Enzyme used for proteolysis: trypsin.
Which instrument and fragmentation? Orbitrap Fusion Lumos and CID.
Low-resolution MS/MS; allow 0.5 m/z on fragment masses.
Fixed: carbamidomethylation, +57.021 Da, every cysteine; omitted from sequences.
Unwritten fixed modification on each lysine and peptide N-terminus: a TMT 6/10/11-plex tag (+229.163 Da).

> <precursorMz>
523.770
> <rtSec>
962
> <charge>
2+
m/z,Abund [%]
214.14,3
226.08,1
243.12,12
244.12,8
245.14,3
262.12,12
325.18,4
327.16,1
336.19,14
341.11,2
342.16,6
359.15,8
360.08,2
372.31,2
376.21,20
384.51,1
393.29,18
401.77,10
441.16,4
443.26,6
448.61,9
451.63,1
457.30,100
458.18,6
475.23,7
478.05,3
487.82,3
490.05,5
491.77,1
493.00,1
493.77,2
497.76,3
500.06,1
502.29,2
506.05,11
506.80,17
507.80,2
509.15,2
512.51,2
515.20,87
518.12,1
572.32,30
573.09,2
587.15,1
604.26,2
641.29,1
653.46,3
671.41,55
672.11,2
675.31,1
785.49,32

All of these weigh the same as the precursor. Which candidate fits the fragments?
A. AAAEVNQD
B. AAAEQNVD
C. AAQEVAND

A - AAAEVNQD.

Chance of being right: 0.99
Annotation: {"262.12": "y2 +QD", "376.21": "y3 +N", "475.23": "y4 +V", "604.26": "y5 +E", "372.31": "b2 +AA", "443.26": "b3 +A", "572.32": "b4 +E", "671.41": "b5 +V", "785.49": "b6 +N", "359.15": "y3-NH3", "653.46": "b5-H2O", "515.20": "prec-H2O^2+", "360.08": "y3-NH3 13C"}